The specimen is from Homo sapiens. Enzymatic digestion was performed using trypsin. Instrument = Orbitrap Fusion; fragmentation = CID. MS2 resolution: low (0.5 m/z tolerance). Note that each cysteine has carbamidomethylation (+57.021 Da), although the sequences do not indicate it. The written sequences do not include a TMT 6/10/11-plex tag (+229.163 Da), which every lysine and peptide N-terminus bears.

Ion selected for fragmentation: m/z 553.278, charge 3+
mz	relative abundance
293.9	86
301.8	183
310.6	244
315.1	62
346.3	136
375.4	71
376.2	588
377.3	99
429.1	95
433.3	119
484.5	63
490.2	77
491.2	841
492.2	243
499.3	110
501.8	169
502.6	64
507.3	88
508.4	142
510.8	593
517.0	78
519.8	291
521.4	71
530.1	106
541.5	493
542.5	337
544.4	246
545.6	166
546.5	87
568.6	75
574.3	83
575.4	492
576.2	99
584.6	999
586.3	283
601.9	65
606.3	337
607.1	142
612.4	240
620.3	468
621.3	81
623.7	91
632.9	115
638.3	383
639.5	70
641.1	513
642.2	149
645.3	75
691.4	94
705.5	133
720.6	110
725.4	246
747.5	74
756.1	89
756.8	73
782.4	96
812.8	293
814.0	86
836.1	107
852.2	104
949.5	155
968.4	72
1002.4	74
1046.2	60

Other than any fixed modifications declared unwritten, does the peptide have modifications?
Yes, record oxidation on M1 and oxidation on M4.

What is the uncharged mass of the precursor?
1656.812 Da. Working: subtract the proton mass 1.00728 from the m/z, then multiply by 3.

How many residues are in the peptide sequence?
Peptide length = 10 residues.

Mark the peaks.
376.2 (y1), 720.6 (y4), 641.1 (y9++), 584.6 (y8++ or b8++)

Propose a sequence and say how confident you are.
- M[Oxidation]IEM[Oxidation]DGTENK (prob. 0.95)